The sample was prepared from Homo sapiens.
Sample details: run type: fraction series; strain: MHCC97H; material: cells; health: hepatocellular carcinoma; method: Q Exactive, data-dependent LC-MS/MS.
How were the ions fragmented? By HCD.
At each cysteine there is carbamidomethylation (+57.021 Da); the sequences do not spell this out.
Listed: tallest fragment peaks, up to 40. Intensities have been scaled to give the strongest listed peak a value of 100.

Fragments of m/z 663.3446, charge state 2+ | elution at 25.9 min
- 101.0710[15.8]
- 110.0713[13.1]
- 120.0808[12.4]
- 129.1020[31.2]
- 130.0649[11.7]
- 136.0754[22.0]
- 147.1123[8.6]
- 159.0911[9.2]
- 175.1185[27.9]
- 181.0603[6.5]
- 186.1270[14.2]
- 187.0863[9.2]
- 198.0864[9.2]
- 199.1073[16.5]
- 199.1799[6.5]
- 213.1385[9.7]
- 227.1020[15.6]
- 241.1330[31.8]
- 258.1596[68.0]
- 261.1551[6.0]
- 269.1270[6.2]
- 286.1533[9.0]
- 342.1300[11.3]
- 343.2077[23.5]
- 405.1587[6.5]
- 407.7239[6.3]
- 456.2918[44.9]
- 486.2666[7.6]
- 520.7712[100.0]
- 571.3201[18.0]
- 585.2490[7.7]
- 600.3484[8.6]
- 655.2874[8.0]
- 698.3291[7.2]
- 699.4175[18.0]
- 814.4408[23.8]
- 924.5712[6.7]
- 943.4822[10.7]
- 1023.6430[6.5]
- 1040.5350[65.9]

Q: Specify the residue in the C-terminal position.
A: Arginine, written R.

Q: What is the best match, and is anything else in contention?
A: WVPEDKDIPAR 0.99

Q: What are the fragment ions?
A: [(520.77, "y9^2"), (258.16, "a2"), (1040.54, "y9"), (456.29, "y4"), (175.12, "y1"), (814.44, "y7"), (343.21, "y3"), (699.42, "y6"), (571.32, "y5"), (199.11, "internal PE-28"), (227.10, "internal PE"), (342.13, "internal PED"), (943.48, "y8"), (159.09, "imm W"), (286.15, "b2"), (585.25, "internal PEDKD"), (698.33, "internal PEDKDI"), (407.72, "y7^2")]

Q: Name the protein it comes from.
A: Eukaryotic translation initiation factor 3 subunit B (EIF3B, P55884), residues 482 to 492.

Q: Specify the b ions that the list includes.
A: b2.

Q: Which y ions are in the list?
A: y1, y3, y4, y5, y6, y7, y8 and y9.

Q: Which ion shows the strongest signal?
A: The peak at m/z 520.7712 is y9^2: the last 9 residues (PEDKDIPAR), charge 2+.